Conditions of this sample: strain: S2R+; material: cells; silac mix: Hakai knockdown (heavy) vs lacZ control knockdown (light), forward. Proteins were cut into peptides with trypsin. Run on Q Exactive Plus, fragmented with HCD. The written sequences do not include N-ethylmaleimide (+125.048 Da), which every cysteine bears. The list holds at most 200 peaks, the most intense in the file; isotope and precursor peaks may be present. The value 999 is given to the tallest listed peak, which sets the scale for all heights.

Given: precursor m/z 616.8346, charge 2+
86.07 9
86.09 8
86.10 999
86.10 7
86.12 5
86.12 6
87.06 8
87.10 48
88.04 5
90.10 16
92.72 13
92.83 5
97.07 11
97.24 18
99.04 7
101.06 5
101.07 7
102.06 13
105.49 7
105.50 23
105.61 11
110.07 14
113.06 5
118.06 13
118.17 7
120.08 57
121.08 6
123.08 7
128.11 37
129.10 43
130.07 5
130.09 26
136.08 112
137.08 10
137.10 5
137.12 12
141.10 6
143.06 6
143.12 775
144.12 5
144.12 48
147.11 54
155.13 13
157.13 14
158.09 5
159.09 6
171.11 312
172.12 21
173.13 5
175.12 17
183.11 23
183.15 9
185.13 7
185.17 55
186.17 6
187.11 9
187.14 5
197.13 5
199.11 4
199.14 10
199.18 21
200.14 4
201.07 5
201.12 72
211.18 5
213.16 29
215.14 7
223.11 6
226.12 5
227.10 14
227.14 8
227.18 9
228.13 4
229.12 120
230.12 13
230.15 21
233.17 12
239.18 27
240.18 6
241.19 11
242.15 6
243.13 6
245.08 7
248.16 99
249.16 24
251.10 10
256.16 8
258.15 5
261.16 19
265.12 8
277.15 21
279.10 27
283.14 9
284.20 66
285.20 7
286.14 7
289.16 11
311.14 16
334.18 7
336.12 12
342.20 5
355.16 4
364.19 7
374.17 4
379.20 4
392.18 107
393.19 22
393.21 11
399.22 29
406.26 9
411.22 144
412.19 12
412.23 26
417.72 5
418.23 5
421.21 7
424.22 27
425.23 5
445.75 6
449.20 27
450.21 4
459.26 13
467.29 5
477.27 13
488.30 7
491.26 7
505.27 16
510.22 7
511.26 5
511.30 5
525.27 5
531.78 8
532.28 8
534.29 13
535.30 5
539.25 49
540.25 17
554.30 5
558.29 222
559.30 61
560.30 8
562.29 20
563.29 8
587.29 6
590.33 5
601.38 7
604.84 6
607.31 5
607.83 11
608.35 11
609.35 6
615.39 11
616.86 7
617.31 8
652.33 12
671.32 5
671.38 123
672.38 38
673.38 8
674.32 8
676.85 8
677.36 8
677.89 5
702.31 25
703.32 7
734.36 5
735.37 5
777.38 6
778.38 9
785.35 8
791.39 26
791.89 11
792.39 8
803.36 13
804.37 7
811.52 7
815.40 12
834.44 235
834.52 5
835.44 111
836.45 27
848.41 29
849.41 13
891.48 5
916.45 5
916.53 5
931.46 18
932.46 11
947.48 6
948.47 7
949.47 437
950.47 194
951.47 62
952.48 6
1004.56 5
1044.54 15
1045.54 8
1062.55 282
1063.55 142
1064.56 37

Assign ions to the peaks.
86.10 = imm. L/I, 143.12 = a2, 949.47 = y7, 171.11 = b2, 1062.55 = y8, 834.44 = y6, 558.29 = y4, 950.47 = y7 iso1, 411.22 = y3, 1063.55 = y8 iso1, 671.38 = y5, 229.12 = internal-ID, 136.08 = imm. Y, 835.44 = y6 iso1, 392.18 = internal-IDY, 248.16 = y2, 201.12 = internal-ID-CO, 284.20 = b3, 951.47 = y7 iso2, 559.30 = y4 iso1, 120.08 = imm. F, 147.11 = y1, 539.25 = internal-DYIF, 144.12 = a2 iso1, 129.10 = y1-H2O, 672.38 = y5 iso1, 1064.56 = y8 iso2, 399.22 = b4, 279.10 = internal-DY, 424.22 = internal-YIF, 836.45 = y6 iso2, 130.09 = y1-NH3, 412.23 = y3 iso1, 249.16 = internal-YI-CO, 393.19 = internal-IDY iso1, 172.12 = b2 iso1, 277.15 = internal-YI, 199.18 = internal-II-CO, 230.15 = y2-H2O, 562.29 = b5, 261.16 = internal-IF, 931.46 = y7-H2O, 540.25 = internal-DYIF iso1, 311.14 = internal-FY, 505.27 = internal-IIDY, 1044.54 = y8-H2O, 534.29 = a5, 230.12 = internal-ID iso1, 412.19 = internal-FYT, 233.17 = internal-IF-CO, 932.46 = y7-H2O iso1, 607.83 = parent-H2O(2+), 393.21 = y3-H2O, 251.10 = internal-DY-CO, 137.08 = imm. Y iso1, 283.14 = internal-FY-CO, 227.18 = internal-II, 560.30 = y4 iso2, 531.78 = y8(2+), 1045.54 = y8-H2O iso1, 532.28 = y8(2+) iso1, 265.12 = internal-YT, 563.29 = b5 iso1, 673.38 = y5 iso2, 285.20 = b3 iso1, 587.29 = internal-YIFY, 952.48 = y7 iso3, 121.08 = imm. F iso1, 525.27 = internal-IFYT, 88.04 = imm. D, 418.23 = y6(2+) iso1, 342.20 = internal-IID, 425.23 = internal-YIF iso1, 417.72 = y6(2+), 535.30 = a5 iso1

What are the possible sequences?
GIIDYIFYTK 99%

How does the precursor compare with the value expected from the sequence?
The m/z should be 616.8317 in theory, so the error is +4.7 ppm.

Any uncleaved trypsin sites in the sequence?
Zero missed sites.

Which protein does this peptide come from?
poly(A)-specific ribonuclease (twin, Q8IMX1), residues 498 to 507.

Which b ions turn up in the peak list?
b2, b3, b4 and b5.